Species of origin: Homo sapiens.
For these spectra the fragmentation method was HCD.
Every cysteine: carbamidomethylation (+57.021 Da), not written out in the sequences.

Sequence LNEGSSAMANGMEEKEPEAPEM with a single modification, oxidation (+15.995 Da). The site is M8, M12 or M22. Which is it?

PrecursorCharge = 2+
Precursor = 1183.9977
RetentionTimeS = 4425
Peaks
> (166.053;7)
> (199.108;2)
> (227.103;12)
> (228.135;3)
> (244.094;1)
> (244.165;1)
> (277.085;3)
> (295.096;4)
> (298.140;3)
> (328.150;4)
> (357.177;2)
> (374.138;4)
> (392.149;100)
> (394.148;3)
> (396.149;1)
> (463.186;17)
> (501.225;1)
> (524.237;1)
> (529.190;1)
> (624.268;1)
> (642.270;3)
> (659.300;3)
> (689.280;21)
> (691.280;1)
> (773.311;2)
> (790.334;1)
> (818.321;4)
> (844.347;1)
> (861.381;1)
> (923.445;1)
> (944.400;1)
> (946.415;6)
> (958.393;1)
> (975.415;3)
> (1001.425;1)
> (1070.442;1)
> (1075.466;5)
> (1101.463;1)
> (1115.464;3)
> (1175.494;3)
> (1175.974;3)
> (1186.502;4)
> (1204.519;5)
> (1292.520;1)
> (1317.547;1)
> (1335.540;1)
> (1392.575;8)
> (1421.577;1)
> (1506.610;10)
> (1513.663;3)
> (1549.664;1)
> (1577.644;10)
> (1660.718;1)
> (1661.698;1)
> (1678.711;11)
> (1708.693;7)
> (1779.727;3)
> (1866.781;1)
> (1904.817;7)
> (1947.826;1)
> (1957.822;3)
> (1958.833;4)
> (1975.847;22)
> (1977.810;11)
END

Agreement with y(3) at 392.149, y(6) at 689.280 and b(19) at 1975.847 is found for M22 but not for M12. Fits M22, not M8: y(3) at 392.149, y(6) at 689.280 and b(19) at 1975.847. The answer is M22, corresponding to LNEGSSAMANGMEEKEPEAPEM(ox).

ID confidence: 99%
Peaks accounted for:
166.053: y(1)
199.108: int. EP-CO
227.103: int. EP
228.135: b(2)
244.094: int. NE
277.085: y(2)-H2O
295.096: y(2)
298.140: int. PEA
328.150: y(3)-CH4SO
357.177: b(3)
374.138: y(3)-H2O
392.149: y(3)
463.186: y(4)
501.225: b(5)
524.237: int. PEAPE
642.270: b(7)-NH3
659.300: b(7)
689.280: y(6)
773.311: b(8)-NH3
790.334: b(8)
818.321: y(7)
844.347: b(9)-NH3
861.381: b(9)
944.400: b(18)-NH3 2+
946.415: y(8)
958.393: b(10)-NH3
975.415: b(10)
1070.442: y(20) 2+
1075.466: y(9)
1101.463: b(21) 2+
1175.494: precursor-NH3 2+
1186.502: y(10)-H2O
1204.519: y(10)
1292.520: b(13)
1317.547: y(11)-H2O
1335.540: y(11)
1392.575: y(12)
1421.577: b(14)
1506.610: y(13)
1549.664: b(15)
1577.644: y(14)
1660.718: b(16)-H2O
1661.698: b(16)-NH3
1678.711: b(16)
1708.693: y(15)
1779.727: y(16)
1866.781: y(17)
1904.817: b(18)
1957.822: b(19)-H2O
1958.833: b(19)-NH3
1975.847: b(19)